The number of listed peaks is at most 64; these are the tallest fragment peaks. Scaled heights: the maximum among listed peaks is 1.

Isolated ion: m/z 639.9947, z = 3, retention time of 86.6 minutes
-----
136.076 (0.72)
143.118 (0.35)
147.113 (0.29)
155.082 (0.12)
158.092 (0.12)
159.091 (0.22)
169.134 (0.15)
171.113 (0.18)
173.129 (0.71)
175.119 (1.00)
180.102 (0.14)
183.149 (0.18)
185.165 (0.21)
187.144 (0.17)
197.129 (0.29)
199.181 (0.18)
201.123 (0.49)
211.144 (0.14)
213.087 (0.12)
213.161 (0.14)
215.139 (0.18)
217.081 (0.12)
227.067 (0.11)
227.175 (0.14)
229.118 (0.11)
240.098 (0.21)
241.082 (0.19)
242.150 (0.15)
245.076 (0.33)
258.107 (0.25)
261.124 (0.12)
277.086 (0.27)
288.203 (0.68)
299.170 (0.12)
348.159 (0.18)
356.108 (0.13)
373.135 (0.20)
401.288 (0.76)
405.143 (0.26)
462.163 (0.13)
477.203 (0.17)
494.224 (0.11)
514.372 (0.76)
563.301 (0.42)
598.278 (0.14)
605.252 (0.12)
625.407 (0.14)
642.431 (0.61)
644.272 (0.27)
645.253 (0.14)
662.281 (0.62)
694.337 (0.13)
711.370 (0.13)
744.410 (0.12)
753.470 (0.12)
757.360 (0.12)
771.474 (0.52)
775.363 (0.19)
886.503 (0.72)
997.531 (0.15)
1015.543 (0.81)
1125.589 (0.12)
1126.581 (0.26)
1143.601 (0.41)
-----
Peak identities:
175.119,y1 +R
288.203,y2 +L
401.288,y3 +L
514.372,y4 +L
642.431,y5 +Q
771.474,y6 +E
886.503,y7 +D
1015.543,y8 +E
1143.601,y9 +Q
201.123,b2 +SL
348.159,b3 +M(ox)
477.203,b4 +E
662.281,b6 +QG
775.363,b7 +I
158.092,y1-NH3
625.407,y5-NH3
997.531,y8-H2O
1125.589,y9-H2O
1126.581,y9-NH3
563.301,y9-H2O 2+
644.272,b6-H2O
645.253,b6-NH3
711.370,b7-CH4SO
757.360,b7-H2O
173.129,a2
143.118,int(GI-CO)
171.113,int(GI)
199.181,int(LL-CO)
217.081,int(ED-CO)
227.067,int(ED-H2O)
227.175,int(LL)
240.098,int(EQ-H2O)
242.150,int(IQ)
245.076,int(ED)
258.107,int(EQ)
277.086,int(M(ox)E)
299.170,int(QGI)
373.135,int(QED)
405.143,int(M(ox)EQ)
462.163,int(M(ox)EQG)
Plausible peptides:
#1 SLM(ox)EQGIQEDEQLLLR: 0.99
Modifications: oxidation on M3
Formula: C80H136N22O30S
Mass error: +5.7 ppm
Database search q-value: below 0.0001
Protein: Fermitin family homolog 1 (FERMT1, Q9BQL6)
Species: Homo sapiens
Order not fixed by the main ion series: S1-L2, Q5-G6

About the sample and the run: Sample source (organism): Homo sapiens. The proteins were cleaved with trypsin. Instrument and fragmentation method: Q Exactive Plus, HCD.